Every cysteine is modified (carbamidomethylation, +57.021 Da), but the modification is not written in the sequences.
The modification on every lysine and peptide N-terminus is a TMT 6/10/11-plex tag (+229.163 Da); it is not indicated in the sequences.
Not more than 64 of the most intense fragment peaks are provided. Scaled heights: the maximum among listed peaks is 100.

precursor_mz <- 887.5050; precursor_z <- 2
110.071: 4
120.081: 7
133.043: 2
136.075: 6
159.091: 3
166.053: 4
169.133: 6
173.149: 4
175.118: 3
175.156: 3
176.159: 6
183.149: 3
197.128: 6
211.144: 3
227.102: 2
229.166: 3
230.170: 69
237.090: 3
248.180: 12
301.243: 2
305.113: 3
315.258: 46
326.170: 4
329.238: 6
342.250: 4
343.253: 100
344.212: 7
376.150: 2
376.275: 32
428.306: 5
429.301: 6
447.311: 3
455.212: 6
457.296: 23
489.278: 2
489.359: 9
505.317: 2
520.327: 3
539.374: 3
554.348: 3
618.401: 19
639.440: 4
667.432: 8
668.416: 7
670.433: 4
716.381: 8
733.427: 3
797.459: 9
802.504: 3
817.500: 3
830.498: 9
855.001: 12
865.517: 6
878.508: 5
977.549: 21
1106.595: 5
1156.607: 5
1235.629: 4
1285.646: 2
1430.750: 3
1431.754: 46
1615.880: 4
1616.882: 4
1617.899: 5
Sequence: IPVEEPFDEIK
Certainty: 99%
Molecular formula: C77[13C]8H134N14[15N]2O24
Calculated monoisotopic mass: 1772.9966 Da
Explained intensity: 68%
Bond coverage: 8 of 10
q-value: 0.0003
Peptide ends: one end was not made by the enzyme
Explained peaks:
* 120.081 = immonium F
* 169.133 = internal PV-CO
* 197.128 = internal PV
* 227.102 = internal EP
* 230.170 = cleaved tag
* 315.258 = a1
* 326.170 = internal PVE
* 343.253 = b1
* 376.275 = y1
* 455.212 = internal PVEE
* 489.278 = y6 2+
* 489.359 = y2
* 539.374 = b3
* 618.401 = y3
* 668.416 = b4
* 716.381 = y10 2+
* 733.427 = y4
* 797.459 = b5
* 977.549 = y6
* 1106.595 = y7
* 1156.607 = b8
* 1235.629 = y8
* 1285.646 = b9
* 1431.754 = y10

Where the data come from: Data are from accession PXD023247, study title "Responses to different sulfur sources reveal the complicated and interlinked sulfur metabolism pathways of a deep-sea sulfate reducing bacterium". Biological source: Oceanidesulfovibrio marinus. Experimental condition: run type: fraction series; strain: CS1; material: cells. The proteins had been digested by trypsin. Mass spectrometer: Q Exactive Plus. Fragmentation method: HCD.